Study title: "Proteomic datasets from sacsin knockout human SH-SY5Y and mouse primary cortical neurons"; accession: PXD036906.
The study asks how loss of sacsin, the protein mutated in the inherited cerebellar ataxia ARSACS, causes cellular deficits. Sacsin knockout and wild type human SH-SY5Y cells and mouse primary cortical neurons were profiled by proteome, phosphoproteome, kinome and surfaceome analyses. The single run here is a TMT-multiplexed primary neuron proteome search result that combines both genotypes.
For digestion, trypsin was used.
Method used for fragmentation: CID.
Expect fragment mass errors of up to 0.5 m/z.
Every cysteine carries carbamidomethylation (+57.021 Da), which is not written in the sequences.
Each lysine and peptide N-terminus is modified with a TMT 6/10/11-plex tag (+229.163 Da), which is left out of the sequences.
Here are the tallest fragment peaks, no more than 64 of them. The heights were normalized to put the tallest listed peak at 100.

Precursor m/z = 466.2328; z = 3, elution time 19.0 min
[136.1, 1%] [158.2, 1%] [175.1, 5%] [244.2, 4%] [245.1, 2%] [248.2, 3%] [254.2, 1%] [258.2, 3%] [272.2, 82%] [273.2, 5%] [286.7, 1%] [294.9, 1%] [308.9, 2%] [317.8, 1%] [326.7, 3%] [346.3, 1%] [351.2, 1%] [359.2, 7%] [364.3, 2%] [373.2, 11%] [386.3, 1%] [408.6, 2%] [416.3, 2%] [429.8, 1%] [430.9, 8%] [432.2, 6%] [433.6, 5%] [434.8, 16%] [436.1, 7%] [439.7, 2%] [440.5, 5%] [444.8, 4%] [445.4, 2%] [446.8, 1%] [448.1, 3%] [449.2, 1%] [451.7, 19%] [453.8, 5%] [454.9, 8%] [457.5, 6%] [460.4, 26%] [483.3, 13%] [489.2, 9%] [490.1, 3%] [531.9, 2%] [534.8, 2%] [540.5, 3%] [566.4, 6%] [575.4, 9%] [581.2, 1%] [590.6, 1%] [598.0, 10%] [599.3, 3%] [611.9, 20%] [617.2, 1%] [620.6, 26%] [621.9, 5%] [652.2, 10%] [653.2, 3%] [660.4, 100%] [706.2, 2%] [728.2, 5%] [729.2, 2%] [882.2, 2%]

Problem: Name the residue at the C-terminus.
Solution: The residue is arginine (R).

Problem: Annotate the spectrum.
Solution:
ion	m/z
y1+	175.1
b2++	258.2
b3++	308.9
y5++	326.7
b4++	373.2
y3+	432.2
b5++	454.9
p-H2O+++	460.4
b6++	483.3
y4+	489.2
y4+ M+1	490.1
b7++	531.9
b3-NH3+	599.3
b8++	611.9
y5+	652.2
y5+ M+1	653.2
y7+	882.2

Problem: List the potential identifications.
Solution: RETEYGPCR, very high, 99%